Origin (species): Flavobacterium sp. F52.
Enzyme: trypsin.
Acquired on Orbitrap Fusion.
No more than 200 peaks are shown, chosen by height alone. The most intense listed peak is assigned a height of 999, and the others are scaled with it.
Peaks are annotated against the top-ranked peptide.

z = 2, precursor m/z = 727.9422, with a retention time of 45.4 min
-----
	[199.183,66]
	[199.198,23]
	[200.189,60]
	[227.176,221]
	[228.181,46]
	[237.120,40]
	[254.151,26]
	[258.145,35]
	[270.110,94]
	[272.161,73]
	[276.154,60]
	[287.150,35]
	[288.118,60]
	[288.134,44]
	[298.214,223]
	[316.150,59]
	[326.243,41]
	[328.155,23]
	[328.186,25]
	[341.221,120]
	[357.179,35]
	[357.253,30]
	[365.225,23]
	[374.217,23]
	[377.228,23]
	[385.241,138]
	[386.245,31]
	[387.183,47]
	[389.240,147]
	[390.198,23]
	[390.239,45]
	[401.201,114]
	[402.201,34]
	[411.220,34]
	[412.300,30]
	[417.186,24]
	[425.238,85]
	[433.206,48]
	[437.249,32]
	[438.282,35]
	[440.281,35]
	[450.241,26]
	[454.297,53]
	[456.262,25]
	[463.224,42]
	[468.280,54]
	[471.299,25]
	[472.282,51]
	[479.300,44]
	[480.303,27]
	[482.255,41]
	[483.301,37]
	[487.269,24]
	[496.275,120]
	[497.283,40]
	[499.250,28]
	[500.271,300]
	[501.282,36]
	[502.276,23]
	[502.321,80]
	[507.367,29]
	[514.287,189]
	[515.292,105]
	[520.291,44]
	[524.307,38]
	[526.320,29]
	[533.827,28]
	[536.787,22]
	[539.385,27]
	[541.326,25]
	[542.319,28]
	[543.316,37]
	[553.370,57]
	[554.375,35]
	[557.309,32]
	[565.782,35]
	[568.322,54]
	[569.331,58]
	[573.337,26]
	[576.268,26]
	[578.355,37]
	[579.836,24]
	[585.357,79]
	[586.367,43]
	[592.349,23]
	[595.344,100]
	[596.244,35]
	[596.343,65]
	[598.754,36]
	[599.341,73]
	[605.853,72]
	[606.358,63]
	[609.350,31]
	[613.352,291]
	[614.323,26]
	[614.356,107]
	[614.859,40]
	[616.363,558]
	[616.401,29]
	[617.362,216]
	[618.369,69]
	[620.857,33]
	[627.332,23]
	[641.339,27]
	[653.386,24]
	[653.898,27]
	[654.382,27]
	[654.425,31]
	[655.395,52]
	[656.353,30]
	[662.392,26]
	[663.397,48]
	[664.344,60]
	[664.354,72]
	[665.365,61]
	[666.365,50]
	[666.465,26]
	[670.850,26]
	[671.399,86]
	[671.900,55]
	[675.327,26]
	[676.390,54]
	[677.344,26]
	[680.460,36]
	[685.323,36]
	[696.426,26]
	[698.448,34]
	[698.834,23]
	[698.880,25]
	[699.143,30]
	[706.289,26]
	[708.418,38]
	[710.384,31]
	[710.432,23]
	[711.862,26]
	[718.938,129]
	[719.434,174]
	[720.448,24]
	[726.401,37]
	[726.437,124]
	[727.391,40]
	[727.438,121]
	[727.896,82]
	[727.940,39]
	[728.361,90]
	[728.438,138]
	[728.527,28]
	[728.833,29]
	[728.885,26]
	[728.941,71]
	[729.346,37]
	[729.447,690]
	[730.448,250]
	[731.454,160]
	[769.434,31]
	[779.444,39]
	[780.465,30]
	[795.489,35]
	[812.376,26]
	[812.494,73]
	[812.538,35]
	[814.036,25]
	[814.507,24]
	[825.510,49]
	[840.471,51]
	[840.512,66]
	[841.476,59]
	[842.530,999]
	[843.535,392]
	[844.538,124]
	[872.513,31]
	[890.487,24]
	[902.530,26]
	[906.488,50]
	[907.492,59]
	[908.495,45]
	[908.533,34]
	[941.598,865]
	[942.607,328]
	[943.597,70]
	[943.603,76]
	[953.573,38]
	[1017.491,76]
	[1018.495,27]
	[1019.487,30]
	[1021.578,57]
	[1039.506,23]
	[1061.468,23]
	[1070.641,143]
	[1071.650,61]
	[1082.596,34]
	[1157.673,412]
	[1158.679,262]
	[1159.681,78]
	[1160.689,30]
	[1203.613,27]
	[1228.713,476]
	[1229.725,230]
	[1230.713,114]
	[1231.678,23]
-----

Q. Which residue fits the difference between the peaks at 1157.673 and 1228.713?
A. The gap is 71.040, which matches alanine (A), residue mass 71.037.

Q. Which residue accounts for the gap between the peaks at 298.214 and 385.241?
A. The match is serine (S): gap 87.027, residue mass 87.032.

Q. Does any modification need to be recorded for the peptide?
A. No, there is none to report.

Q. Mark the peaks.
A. 276.15 = y2+ +EK | 389.24 = y3+ +I | 502.32 = y4+ +L | 616.36 = y5+ +N | 365.23 = y6++ +I | 842.53 = y7+ +L | 941.60 = y8+ +V | 471.30 = y8++ | 1070.64 = y9+ +E | 1157.67 = y10+ +S | 1228.71 = y11+ +A | 671.40 = y12++ +L | 227.18 = b2+ +LL | 298.21 = b3+ +A | 385.24 = b4+ +S | 514.29 = b5+ +E | 613.35 = b6+ +V | 258.15 = y2-H2O+ | 599.34 = y5-NH3+ | 825.51 = y7-NH3+ | 605.85 = y11-H2O++ | 662.39 = y12-H2O++ | 496.28 = b5-H2O+ | 595.34 = b6-H2O+ | 199.18 = a2+ | 585.36 = a6+ | 718.94 = prec-H2O++ | 719.43 = prec-NH3++ | 727.94 = prec++ | 254.15 = int. LAS-H2O | 270.11 = int. ASE-H2O | 272.16 = int. LAS | 288.12 = int. ASE | 316.15 = int. SEV | 326.24 = int. VLI | 387.18 = int. ASEV | 401.20 = int. LASE | 454.30 = int. LINL | 228.18 = b2+ isotope | 386.25 = b4+ isotope | 390.24 = y3+ isotope | 402.20 = int. LASE isotope | 497.28 = b5-H2O+ isotope | 515.29 = b5+ isotope | 596.34 = b6-H2O+ isotope | 606.36 = y11-H2O++ isotope | 614.36 = b6+ isotope | 617.36 = y5+ isotope | 618.37 = y5+ 2nd isotope | 671.90 = y12++ isotope | 843.54 = y7+ isotope | 844.54 = y7+ 2nd isotope | 942.61 = y8+ isotope | 943.60 = y8+ 2nd isotope | 1071.65 = y9+ isotope | 1158.68 = y10+ isotope | 1159.68 = y10+ 2nd isotope | 1160.69 = y10+ 3rd isotope | 1229.73 = y11+ isotope

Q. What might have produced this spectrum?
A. LLASEVLINLIEK
Chance of being right: 0.99

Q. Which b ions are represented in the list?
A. b2, b3, b4, b5 and b6.